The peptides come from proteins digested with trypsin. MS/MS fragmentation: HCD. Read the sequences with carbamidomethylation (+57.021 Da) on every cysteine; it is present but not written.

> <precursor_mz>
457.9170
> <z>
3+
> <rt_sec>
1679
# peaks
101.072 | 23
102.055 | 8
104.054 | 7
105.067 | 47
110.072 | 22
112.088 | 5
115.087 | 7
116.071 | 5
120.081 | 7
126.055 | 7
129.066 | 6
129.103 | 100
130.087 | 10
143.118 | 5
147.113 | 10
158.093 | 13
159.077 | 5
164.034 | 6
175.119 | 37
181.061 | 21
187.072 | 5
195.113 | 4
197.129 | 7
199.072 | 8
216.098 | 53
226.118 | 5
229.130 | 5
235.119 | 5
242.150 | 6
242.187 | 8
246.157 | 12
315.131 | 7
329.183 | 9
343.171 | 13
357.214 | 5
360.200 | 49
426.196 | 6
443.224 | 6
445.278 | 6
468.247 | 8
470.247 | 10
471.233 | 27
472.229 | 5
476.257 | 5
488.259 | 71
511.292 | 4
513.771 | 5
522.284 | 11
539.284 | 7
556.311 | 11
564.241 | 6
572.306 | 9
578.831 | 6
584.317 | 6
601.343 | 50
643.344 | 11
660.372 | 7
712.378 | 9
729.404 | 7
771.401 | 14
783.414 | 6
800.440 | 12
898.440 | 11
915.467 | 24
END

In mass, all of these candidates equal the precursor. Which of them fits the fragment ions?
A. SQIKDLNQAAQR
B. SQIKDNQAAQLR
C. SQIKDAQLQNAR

SQIKDAQLQNAR, listed as C.

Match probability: 0.99
Identified fragments: 101.072 = immonium Q | 112.088 = immonium R-NH3 | 158.093 = y_1-NH3+ | 159.077 = internal DA-CO | 175.119 = y_1+ | 187.072 = internal DA | 199.072 = b_2-NH3+ | 216.098 = b_2+ | 229.130 = y_2-NH3+ | 242.150 = internal QI | 242.187 = internal IK | 246.157 = y_2+ | 315.131 = internal DAQ | 329.183 = b_3+ | 343.171 = y_3-NH3+ | 357.214 = internal IKD | 360.200 = y_3+ | 443.224 = internal KDAQ | 470.247 = y_4-H2O+ | 471.233 = y_4-NH3+ | 488.259 = y_4+ | 513.771 = y_9-NH3++ | 522.284 = y_9++ | 572.306 = b_5+ | 578.831 = y_10++ | 584.317 = y_5-NH3+ | 601.343 = y_5+ | 643.344 = b_6+ | 712.378 = y_6-NH3+ | 729.404 = y_6+ | 771.401 = b_7+ | 783.414 = y_7-NH3+ | 800.440 = y_7+ | 898.440 = y_8-NH3+ | 915.467 = y_8+